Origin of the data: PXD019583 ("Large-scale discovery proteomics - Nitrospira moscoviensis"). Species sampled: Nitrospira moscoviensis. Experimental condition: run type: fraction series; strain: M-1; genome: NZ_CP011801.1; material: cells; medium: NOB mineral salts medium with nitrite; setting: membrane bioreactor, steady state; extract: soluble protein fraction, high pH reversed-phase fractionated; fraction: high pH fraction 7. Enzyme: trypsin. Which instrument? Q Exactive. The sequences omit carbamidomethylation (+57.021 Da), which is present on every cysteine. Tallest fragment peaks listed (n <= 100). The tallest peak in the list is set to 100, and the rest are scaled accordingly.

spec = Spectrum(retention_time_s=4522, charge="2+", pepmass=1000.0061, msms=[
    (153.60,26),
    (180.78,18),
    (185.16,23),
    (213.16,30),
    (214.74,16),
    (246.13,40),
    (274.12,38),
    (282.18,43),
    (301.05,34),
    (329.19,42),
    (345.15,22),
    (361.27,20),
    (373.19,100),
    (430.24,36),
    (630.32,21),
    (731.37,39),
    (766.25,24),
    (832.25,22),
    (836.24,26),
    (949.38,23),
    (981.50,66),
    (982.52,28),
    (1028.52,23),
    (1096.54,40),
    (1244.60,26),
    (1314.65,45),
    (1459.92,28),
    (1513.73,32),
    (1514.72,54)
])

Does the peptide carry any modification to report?
No.

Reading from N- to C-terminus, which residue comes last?
Arginine, R.

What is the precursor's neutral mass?
Neutral mass: 1997.998 Da; formula: (m/z − 1.00728) × 2.

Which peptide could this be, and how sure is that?
IVCIAQAFDHLTAETPGR
Reliability: high

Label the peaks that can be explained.
b3	373.19
y9	981.50
y12	1314.65
y3	329.19
y10	1096.54
int CI-CO	246.13
y7	731.37
int CI	274.12
y4	430.24
y14	1513.73
b2	213.16
a2	185.16
int CIA	345.15
y6	630.32

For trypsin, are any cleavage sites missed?
No.

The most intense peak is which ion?
The peak at m/z 373.19 comes from b3, that is, the first 3 residues (IVC), charge 1+.

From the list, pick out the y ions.
y3, y4, y6, y7, y9, y10, y12 and y14.

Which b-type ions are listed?
b2 and b3.